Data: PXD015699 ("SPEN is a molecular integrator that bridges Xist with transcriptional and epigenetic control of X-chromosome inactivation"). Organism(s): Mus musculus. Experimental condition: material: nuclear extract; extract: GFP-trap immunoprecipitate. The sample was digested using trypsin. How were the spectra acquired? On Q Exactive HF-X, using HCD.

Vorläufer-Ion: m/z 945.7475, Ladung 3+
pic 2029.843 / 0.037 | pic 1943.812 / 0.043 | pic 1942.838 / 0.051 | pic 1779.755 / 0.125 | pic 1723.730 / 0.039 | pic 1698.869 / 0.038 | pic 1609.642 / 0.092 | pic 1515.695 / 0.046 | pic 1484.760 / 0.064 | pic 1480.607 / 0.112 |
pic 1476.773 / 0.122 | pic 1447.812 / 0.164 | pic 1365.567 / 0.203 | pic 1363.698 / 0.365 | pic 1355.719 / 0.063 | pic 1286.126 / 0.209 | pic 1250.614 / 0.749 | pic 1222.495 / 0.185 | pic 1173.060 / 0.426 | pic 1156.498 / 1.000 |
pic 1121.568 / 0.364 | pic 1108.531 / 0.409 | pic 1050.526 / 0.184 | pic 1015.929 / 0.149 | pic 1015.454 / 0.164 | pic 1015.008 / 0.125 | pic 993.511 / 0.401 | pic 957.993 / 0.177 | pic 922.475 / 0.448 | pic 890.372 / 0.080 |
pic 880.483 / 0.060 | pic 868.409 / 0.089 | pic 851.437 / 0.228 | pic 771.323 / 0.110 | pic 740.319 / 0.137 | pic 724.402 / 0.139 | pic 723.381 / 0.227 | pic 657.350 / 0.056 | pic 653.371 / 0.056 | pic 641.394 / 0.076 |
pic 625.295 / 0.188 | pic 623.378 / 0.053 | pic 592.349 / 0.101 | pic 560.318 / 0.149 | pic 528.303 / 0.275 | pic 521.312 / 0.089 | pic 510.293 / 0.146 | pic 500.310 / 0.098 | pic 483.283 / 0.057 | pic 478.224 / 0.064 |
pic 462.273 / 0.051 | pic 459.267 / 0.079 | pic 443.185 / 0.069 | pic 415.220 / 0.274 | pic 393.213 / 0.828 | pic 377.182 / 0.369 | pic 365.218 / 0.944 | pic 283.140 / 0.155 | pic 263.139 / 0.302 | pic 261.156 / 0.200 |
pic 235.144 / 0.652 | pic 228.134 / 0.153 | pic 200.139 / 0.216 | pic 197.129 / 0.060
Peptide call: (-17.03)-QPAIMPGQSYGLEDGSCSYKDFSESR (prob. 0.90)
PTMs: cyclisation to pyroglutamate on the N-terminus; Formula: C121H179N31O44S2; Calculated monoisotopic mass: 2834.2164 Da; Precursor mass error: +1.5 ppm; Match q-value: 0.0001; Source protein: Heterogeneous nuclear ribonucleoprotein L (Hnrnpl, Q8R081); Residues: 453-478; Protein's organism: Mus musculus; Measured neutral mass: 2834.221 Da; Order taken from the database: Q1-I4, P6-Q8, G11-L12, G15-Y19, S23-R26
Assignments: 283.140: internal PGQ | 365.218: a4 | 393.213: b4 | 478.224: y4 | 625.295: y5 | 740.319: y6 | 868.409: y7 | 890.372: y16^2+ | 1156.498: y21^2+ | 1365.567: y12 | 1480.607: y13 | 1609.642: y14 | 1779.755: y16 | 1942.838: y17 | 2029.843: y18